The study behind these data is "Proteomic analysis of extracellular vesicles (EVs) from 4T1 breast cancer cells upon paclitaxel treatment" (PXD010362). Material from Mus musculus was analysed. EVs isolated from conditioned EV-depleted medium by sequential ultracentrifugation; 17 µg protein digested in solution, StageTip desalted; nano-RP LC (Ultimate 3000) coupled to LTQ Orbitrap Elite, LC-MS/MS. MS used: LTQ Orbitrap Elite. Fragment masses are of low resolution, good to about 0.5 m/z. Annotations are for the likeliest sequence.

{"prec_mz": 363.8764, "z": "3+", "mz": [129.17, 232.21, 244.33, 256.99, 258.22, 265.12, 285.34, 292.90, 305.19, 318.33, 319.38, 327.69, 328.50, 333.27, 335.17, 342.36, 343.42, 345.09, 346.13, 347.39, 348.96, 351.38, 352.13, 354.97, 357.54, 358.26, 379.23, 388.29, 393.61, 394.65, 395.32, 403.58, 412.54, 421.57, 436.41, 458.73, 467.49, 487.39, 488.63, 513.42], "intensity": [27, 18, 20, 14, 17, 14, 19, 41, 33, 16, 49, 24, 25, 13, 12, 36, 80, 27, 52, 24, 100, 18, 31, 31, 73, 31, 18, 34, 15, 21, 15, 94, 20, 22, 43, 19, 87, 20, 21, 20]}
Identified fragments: no assignments
Rank 1: none found
Observed mass: 1088.607 Da